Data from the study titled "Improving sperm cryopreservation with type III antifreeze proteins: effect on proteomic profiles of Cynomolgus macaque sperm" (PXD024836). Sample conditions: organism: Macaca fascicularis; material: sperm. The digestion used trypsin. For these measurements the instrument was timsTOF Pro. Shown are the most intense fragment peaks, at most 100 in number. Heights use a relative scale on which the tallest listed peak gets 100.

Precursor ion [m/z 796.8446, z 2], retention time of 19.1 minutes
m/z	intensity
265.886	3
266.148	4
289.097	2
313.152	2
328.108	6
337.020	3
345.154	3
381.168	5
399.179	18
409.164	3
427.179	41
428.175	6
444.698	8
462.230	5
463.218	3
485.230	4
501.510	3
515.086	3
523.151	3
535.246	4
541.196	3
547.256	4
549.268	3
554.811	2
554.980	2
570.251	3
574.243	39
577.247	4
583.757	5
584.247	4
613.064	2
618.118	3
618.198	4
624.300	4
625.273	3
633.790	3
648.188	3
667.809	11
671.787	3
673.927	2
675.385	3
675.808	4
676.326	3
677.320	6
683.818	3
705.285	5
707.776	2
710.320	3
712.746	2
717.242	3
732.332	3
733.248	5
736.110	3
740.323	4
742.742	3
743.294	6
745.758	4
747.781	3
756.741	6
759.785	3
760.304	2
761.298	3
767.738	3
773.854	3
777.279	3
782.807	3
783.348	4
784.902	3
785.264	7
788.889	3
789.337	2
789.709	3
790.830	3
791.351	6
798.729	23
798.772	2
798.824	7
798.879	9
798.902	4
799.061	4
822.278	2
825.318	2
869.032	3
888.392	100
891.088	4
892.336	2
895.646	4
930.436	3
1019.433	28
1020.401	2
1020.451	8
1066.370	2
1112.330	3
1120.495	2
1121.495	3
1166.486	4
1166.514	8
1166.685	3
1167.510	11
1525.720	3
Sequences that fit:
#1 [-18.0106]-EDTVFMPDEDERK, probability 0.50
Observed mass: 1591.675 Da
Assignments: 328.108 is b3, 409.164 is b4-H2O, 427.179 is b4, 444.698 is y7(2+), 463.218 is int DTVF, 574.243 is b5, 583.757 is y9(2+), 624.300 is y10-H2O(2+), 676.326 is y5, 683.818 is y11(2+), 705.285 is b6, 732.332 is y12-H2O(2+), 791.351 is y6, 888.392 is y7, 1019.433 is y8, 1166.514 is y9, 1167.510 is y9 13C